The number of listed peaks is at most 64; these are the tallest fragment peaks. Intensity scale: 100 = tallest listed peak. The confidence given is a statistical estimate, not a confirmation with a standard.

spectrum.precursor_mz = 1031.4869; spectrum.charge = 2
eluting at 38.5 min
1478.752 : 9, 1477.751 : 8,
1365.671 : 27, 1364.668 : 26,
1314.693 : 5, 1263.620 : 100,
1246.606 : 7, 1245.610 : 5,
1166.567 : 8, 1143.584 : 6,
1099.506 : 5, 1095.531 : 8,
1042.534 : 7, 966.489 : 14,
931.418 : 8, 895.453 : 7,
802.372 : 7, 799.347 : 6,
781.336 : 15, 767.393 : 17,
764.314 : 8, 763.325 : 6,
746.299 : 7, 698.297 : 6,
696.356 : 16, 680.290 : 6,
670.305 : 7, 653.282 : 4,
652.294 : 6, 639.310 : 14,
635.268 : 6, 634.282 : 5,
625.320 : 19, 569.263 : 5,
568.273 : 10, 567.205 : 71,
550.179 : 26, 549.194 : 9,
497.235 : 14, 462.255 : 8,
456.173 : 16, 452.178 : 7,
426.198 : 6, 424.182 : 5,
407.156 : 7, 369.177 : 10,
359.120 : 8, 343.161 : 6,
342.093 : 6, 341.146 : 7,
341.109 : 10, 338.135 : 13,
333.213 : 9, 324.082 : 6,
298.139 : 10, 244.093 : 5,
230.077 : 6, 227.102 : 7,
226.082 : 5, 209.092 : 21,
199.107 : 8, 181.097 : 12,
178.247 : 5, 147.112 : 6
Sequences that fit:
1. EPENDLTPAEAQAAYESVK | secure, 99%
Modifications: none
Precursor error: +2.6 ppm
Backbone bonds with an ion: 14 of 18
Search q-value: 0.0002
Protein: DUF4840 domain-containing protein (CLI71_02015, A0A2A6EIA7)
Species: Prevotella intermedia
Specificity: one end was not made by the enzyme
Annotated peaks:
y1+ 147.112
a2+ 199.107
b2-H2O+ 209.092
internal-EN-H2O 226.082
b2+ 227.102
internal-ND 230.077
internal-EN 244.093
internal-PAE 298.139
y3+ 333.213
b3-H2O+ 338.135
internal-END-H2O 341.109
internal-PEN 341.146
internal-NDL 343.161
internal-END 359.120
internal-PAEA 369.177
b4-H2O+ 452.178
internal-PEND 456.173
y4+ 462.255
internal-PAEAQ 497.235
b5-H2O+ 567.205
internal-PAEAQA 568.273
y5+ 625.320
a6+ 670.305
b6-H2O+ 680.290
y6+ 696.356
b6+ 698.297
y7+ 767.393
b7-H2O+ 781.336
b7+ 799.347
y8+ 895.453
y9+ 966.489
y10+ 1095.531
y11+ 1166.567
y12-H2O+ 1245.610
y12+ 1263.620
y13+ 1364.668
y13+ M+1 1365.671
y14+ 1477.751
y14+ M+1 1478.752

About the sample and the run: organism=Prevotella intermedia ATCC 25611 = DSM 20706. Recorded for this sample: strain: ATCC 25611. The protein sample was treated with trypsin for digestion. Spectrometer: Orbitrap Fusion Lumos.